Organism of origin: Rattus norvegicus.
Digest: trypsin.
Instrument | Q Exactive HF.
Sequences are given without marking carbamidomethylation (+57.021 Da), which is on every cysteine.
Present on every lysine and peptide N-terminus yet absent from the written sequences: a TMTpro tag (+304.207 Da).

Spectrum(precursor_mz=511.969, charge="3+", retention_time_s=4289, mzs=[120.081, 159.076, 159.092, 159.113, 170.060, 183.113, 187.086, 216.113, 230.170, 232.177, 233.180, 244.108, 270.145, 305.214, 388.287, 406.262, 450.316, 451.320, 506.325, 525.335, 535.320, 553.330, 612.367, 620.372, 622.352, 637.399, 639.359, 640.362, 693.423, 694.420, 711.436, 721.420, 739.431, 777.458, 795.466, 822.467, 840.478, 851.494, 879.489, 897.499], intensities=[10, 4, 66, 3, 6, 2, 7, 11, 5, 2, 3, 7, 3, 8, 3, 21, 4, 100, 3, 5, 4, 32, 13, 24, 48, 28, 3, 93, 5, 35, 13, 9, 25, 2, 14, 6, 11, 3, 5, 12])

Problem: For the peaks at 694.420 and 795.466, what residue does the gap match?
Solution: A gap of 101.046 fits threonine (T), residue mass 101.048.

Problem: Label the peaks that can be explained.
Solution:
mz,ion
451.320,y1+
637.399,y2+
694.420,y3+
795.466,y4+
406.262,b1+
553.330,b2+
640.362,b3+
739.431,b4+
840.478,b5+
897.499,b6+
620.372,y2-NH3+
777.458,y4-H2O+
535.320,b2-H2O+
622.352,b3-H2O+
721.420,b4-H2O+
822.467,b5-H2O+
879.489,b6-H2O+
525.335,a2+
612.367,a3+
711.436,a4+
159.076,int(TG)
216.113,int(GW-CO)
244.108,int(GW)
120.081,Imm-F
159.092,Imm-W
305.214,cleaved tag

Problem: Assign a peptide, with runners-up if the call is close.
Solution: TFSVTGWK
Match probability: 99%

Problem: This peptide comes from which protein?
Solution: Kynurenine--oxoglutarate transaminase 3 (Kyat3, Q58FK9), residues 281 to 288 (not unique: other genes encoding it, 1).